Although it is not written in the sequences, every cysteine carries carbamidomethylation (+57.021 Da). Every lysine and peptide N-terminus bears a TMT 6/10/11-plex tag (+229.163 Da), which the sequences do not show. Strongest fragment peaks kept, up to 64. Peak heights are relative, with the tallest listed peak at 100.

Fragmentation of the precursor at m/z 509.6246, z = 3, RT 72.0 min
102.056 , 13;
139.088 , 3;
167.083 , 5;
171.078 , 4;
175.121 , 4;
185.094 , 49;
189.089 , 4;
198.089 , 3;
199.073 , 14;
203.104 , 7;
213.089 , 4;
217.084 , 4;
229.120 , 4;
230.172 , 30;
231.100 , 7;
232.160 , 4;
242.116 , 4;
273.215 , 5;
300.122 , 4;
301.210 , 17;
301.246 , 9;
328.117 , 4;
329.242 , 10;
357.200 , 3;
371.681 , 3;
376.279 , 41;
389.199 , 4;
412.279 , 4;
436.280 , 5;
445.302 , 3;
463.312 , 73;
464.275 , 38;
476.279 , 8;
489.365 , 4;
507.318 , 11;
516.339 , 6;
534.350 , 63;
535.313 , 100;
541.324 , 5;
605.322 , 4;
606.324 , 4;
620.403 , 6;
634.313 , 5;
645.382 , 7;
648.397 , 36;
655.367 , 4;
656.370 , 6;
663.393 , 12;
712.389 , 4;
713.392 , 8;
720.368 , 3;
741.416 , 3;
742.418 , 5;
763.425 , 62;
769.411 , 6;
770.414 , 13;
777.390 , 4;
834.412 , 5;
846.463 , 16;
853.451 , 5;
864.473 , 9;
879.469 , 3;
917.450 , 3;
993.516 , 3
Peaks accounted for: y1 376.279 | y2 463.312 | y2++ 232.160 | y3 534.350 | y4 663.393 | y6 879.469 | b1 301.210 | b2 464.275 | b3 535.313 | b4 648.397 | b5 763.425 | b6 864.473 | b7 993.516 | y2-H2O 445.302 | y3-H2O 516.339 | y4-H2O 645.382 | y9-NH3++ 605.322 | b6-H2O 846.463 | a1 273.215 | a2 436.280 | a3 507.318 | a4 620.403 | int DT-CO 189.089 | int DT-H2O 199.073 | int TE-CO 203.104 | int TE-H2O 213.089 | int DT 217.084 | int ID 229.120 | int TE 231.100 | E immonium 102.056 | intact tag 230.172
Possible sequences:
* AYAIDTEASK | very strong
Modified residues: only the fixed ones
Calculated mass: 1525.8394 Da
Precursor error: +8.2 ppm
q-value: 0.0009
Protein match: AAA ATPase central domain protein (Dhaf_3309, B8G2H7)
Taxon: Desulfitobacterium hafniense
Measured neutral mass: 1525.852 Da
Order not shown by the fragments: none

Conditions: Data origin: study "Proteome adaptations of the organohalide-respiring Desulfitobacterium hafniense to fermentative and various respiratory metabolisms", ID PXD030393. The sample derives from Desulfitobacterium hafniense DCB-2. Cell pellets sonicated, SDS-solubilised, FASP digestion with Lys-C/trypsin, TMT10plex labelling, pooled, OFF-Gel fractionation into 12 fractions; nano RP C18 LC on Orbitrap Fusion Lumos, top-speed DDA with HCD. The enzyme used for digestion was trypsin. Acquisition details: instrument Orbitrap Fusion Lumos, fragmentation HCD.